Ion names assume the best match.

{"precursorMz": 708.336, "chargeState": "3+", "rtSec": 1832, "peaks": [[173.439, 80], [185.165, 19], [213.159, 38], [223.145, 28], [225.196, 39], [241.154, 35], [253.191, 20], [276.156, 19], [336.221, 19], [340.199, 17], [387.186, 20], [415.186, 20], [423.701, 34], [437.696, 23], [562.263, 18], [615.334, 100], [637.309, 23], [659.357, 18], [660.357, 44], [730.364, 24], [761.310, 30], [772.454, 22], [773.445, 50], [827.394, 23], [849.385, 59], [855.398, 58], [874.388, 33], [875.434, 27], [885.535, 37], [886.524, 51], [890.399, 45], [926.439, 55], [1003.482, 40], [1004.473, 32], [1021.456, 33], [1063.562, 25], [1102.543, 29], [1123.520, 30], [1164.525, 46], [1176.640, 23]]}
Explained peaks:
276.156  y2+
387.186  y3-H2O+
437.696  b7++
615.334  y5+
730.364  y6+
761.310  b6+
874.388  b7+
890.399  y7+
1003.482  y8+
1021.456  b8+
1102.543  y9+
Match: NNDRM[+15.9949]NLFVLC[+57.0215]DPIEEK
Probability: 99%
PTMs: oxidation on M5 and carbamidomethylation on C11
Calculated mass: 2121.9823 Da
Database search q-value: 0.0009
From protein: Oxidoreductase, NAD-binding domain protein (wlbA, D5RFG6)
Position in protein: 23-39
Organism: Fusobacterium nucleatum
Residues whose order the peaks leave open: N1-N6, P13-E15, E16-K17

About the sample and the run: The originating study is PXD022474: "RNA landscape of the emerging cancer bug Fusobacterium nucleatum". Derived from Fusobacterium nucleatum subsp. nucleatum ATCC 23726. The sample: strain: ATCC 23726. Proteins were subjected to digestion with trypsin. The mass spectrometer used was Orbitrap Fusion, with HCD as the fragmentation method.